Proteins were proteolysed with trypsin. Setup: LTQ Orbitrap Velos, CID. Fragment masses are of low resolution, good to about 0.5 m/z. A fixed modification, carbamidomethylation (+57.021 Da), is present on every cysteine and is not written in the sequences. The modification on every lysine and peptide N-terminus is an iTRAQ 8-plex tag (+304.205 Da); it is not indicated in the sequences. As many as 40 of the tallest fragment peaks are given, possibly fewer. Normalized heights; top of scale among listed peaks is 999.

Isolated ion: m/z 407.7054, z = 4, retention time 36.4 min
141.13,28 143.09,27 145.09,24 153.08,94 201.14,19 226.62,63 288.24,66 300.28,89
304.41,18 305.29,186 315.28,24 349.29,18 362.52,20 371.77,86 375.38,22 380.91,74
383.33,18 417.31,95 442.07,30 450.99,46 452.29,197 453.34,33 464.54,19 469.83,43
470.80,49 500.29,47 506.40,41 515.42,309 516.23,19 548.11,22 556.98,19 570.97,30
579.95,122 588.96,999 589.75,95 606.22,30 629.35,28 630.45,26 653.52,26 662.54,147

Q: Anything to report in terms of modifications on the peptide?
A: Yes, modified as follows: oxidation on M2.

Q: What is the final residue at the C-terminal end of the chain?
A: Arginine, written R.

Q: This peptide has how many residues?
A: Residues: 10.

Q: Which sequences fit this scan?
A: FM[Oxidation]ERDPDELR
Chance of being right: 98%

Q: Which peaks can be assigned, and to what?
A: 588.96 (y9++), 515.42 (y8++), 452.29 (b1+), 579.95 (y9-H2O++), 417.31 (y3+), 300.28 (b2++), 288.24 (y2+), 500.29 (b5++), 450.99 (y7++), 453.34 (b1+ isotope), 606.22 (b7++), 629.35 (y5+), 315.28 (y5++)

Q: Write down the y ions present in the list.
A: y2, y3, y5, y7, y8 and y9.